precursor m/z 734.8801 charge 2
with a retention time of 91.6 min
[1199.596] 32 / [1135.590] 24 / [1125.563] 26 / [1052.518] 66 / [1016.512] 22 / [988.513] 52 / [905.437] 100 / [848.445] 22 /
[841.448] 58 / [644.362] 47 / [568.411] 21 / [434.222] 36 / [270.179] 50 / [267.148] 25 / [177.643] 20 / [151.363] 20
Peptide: LGVFFGGM[Oxidation]PITADK, probability 0.90
Molecular formula: C68H105N15O19S
Calculated monoisotopic mass: 1467.7432 Da
Protein match: RNA helicase (BV898_07350, A0A1W0WTQ0)
Residues: 152-165
Protein's organism: Hypsibius exemplaris
Observed mass: 1467.746 Da
Residues whose order the peaks leave open: L1-V3, G6-M8, P9-I10, T11-K14
Fragment ions: y4 (434.222) | y6 (644.362) | y9 (905.437) | y10 (1052.518) | y11 (1199.596) | b3 (270.179) | y10-CH4SO (988.513)

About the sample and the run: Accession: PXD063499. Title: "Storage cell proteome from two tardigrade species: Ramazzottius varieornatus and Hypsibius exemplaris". Species in the dataset: Ramazzottius varieornatus and Hypsibius exemplaris. The sample was digested using trypsin. Instrument: Orbitrap Exploris 480 (fragmentation by HCD).